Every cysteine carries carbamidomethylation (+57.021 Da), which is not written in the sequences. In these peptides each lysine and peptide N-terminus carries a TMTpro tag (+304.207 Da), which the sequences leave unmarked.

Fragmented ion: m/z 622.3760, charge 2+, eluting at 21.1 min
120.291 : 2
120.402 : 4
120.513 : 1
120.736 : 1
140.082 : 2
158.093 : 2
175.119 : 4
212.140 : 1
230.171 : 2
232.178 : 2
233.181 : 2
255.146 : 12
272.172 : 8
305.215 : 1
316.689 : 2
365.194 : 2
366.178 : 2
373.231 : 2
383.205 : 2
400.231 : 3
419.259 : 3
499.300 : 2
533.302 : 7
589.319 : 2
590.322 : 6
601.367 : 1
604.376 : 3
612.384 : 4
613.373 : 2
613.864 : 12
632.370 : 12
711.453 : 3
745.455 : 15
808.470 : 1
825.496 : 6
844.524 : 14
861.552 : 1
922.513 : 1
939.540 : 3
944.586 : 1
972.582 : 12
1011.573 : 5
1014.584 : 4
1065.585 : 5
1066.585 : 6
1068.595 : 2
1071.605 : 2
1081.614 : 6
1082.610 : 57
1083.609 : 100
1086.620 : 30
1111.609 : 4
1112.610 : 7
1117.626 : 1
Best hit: NNVLVQPR
Posterior probability: 0.99
Mods: only the fixed ones
Formula: C48[13C]7H95N15[15N]2O15
Error: +0.4 ppm
Bond coverage: 7 of 7
Protein: Small G protein signaling modulator 1 (Sgsm1, Q8BPQ7)
Peak labels: 158.09 is y1-NH3; 175.12 is y1; 255.15 is y2-NH3; 272.17 is y2; 305.22 is whole tag; 383.21 is y3-NH3; 400.23 is y3; 419.26 is b1; 499.30 is y4; 533.30 is b2; 604.38 is a3; 612.38 is y5; 613.37 is parent-H2O++; 613.86 is parent-NH3++; 632.37 is b3; 711.45 is y6; 745.46 is b4; 808.47 is y7-NH3; 825.50 is y7; 844.52 is b5; 944.59 is a6; 972.58 is b6

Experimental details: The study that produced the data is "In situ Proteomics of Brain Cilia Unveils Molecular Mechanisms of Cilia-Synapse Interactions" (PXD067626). This sample is of Mus musculus origin. Proximity biotinylation with an Arl13b-TurboID knock-in mouse was used to map the proteome of primary cilia in brain and compare it with kidney cilia. Streptavidin-enriched biotinylated proteins from TurboID and control tissues were quantified by multiplexed TMTpro proteomics after high-pH fractionation. Sample details: extract: streptavidin-enriched biotinylated proteins; fraction: fraction 7. The peptides come from proteins digested with trypsin. The peptide ions were fragmented by HCD.